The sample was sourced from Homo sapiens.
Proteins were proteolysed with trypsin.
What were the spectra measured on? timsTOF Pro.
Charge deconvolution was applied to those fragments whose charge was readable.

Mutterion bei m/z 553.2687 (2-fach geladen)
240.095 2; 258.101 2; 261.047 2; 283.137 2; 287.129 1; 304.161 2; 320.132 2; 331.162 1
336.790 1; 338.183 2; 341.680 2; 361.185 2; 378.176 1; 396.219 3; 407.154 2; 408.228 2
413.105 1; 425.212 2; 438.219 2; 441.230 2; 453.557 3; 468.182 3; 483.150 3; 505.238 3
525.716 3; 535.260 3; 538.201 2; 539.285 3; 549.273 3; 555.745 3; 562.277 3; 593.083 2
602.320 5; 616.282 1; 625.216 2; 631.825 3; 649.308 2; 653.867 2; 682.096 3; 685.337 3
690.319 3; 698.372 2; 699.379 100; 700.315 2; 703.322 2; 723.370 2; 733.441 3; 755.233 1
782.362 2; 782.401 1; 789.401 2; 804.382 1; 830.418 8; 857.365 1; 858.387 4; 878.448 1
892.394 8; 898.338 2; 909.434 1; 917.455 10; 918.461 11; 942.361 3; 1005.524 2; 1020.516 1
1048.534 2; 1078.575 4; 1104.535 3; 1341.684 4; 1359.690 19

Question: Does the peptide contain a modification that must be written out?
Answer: No modifications to list.

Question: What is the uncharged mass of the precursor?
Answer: With 1.00728 as the proton mass, (m/z − 1.00728) × 2 = 1104.523 Da.

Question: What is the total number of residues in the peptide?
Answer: Length: 10 residues.

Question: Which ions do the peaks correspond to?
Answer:
  699.379 y6
  918.461 y8+i
  917.455 y8
  830.418 y7
  602.320 y5
  341.680 y6-NH3^2
  304.161 y2
  407.154 b4
  361.185 y3

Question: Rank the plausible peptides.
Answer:
1) STSMPQLGER, 99%

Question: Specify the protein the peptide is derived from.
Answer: Phosphatidylcholine transfer protein (PCTP, Q9UKL6), residues 137 to 146.

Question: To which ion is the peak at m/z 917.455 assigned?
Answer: m/z 917.455 is due to y8, that is, the last 8 residues (SMPQLGER), charge 1+.